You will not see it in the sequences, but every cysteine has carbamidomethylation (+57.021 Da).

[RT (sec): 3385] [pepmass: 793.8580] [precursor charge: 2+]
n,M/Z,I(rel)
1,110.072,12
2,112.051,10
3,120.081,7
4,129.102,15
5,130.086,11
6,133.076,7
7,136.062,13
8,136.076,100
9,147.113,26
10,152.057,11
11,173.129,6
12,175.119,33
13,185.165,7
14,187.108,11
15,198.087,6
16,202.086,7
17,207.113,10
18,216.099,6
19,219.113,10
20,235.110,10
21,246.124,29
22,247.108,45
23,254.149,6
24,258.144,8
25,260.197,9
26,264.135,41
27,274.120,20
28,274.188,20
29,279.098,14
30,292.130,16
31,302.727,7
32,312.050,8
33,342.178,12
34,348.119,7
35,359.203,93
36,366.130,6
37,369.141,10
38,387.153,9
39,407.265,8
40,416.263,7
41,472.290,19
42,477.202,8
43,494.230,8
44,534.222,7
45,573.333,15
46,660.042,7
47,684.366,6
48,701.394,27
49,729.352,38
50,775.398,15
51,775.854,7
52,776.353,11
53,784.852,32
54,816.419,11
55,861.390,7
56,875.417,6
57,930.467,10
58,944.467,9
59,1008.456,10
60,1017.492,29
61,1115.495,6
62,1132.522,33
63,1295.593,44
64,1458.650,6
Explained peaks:
mz,ion
136.076,immonium Y
359.203,y3
1295.593,y11
264.135,a2
175.119,y1
1132.522,y10
784.852,parent-H2O 2+
1017.492,y9
701.394,y6
274.120,b2-H2O
472.290,y4
292.130,b2
573.333,y5
279.098,int. YD
342.178,y3-NH3
816.419,y7
930.467,y8
348.119,int. YDS-H2O
1458.650,y12
366.130,int. YDS
1115.495,y10-NH3
684.366,y6-NH3
Putative peptide: QYYDSNDQTLPSR, firm
Modifications: none; Molecular formula: C67H99N19O26; Error: +0.4 ppm; Backbone bonds with an ion: 11 of 12; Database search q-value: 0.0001; Protein: Piwi-like protein 1 (prg-1, P90786); Protein's organism: Caenorhabditis elegans; Neutral mass: 1585.701 Da; Order not shown by the fragments: P11-S12

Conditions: Species in the dataset: Caenorhabditis elegans and Homo sapiens. Digestion protease: trypsin. MS2 spectra: HCD, acquired on Q Exactive HF.